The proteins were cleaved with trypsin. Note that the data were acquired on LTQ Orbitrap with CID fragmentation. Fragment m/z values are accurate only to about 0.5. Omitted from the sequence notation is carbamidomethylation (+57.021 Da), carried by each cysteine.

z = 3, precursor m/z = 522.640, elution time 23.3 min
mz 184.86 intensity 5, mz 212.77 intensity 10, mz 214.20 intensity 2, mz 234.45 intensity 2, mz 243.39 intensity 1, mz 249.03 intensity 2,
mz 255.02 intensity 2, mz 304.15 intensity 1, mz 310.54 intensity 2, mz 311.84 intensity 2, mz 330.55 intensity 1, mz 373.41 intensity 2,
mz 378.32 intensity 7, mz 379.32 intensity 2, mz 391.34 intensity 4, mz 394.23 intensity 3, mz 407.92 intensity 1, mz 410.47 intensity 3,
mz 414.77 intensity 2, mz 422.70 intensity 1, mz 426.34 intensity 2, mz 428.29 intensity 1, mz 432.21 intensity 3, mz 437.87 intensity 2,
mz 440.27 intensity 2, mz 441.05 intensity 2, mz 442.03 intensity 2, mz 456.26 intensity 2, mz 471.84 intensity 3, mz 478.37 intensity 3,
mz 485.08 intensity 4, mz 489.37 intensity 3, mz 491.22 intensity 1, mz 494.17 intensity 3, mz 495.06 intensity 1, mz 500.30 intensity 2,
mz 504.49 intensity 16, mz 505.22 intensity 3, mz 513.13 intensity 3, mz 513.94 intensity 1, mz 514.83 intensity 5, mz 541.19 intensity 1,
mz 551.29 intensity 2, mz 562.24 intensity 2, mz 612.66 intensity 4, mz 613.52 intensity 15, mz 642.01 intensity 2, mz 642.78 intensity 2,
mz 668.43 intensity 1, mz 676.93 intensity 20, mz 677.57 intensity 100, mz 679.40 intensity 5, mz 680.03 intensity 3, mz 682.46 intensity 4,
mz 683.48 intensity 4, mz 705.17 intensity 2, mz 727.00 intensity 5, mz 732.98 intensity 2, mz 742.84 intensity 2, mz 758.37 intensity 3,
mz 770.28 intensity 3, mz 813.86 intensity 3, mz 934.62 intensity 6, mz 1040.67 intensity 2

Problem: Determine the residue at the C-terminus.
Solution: K, that is, lysine.

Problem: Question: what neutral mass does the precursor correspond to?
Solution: The expression (m/z − 1.00728) × 3 evaluates to 1564.898 Da.

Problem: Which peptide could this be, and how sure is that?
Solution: LVENAPEAGVLAVRK, probability 98%

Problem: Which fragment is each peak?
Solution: y9^2+ = 471.84, y13^2+ = 677.57, y14^2+ = 727.00

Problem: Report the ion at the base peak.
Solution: The ion observed at m/z 677.57 is y13^2+. It represents the last 13 residues (ENAPEAGVLAVRK), charge 2+.

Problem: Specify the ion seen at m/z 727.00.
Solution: The peak at m/z 727.00 is y14^2+: the last 14 residues (VENAPEAGVLAVRK), charge 2+.

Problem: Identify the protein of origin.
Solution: Leucine--tRNA ligase (leuS, B2UM29), residues 688 to 702.